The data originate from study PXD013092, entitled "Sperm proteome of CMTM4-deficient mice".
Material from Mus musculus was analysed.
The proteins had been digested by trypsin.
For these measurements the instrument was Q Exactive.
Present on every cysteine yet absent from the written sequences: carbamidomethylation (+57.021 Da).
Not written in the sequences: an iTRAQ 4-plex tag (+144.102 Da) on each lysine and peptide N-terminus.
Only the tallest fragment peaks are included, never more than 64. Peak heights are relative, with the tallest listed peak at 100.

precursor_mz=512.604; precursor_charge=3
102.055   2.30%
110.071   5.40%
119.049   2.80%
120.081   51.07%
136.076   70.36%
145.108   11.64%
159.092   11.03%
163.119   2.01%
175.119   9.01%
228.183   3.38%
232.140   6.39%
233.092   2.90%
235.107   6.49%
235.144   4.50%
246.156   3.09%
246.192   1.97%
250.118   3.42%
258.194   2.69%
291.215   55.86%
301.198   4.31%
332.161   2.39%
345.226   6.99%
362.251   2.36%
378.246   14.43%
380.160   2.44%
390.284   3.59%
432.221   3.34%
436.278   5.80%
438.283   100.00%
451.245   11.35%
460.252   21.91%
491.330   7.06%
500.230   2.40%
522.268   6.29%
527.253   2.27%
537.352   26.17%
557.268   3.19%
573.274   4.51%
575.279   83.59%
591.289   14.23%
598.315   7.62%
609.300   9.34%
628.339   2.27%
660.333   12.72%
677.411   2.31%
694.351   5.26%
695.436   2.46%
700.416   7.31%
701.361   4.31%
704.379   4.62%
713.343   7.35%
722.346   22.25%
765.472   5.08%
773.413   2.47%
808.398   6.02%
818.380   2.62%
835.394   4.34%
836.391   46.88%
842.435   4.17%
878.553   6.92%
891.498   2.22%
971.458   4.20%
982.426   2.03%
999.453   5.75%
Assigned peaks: F immonium (120.08), Y immonium (136.08), intact tag (145.11), b1 (232.14), y1 (291.22), b2 (345.23), y2 (438.28), b3 (460.25), y3 (537.35), b4-H2O (557.27), b4 (575.28), a5 (694.35), y4 (700.42), b5 (722.35), a6 (808.40), b6-H2O (818.38), b6 (836.39), a7 (971.46), b7-NH3 (982.43), b7 (999.45)
Candidate sequences:
1. SLDDFNYVFK (prob. 99%)
PTMs: only the fixed ones
Theoretical neutral mass: 1534.7911 Da
Matched intensity: 70%
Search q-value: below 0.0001
Measured neutral mass: 1534.790 Da
Order not fixed by the main ion series: none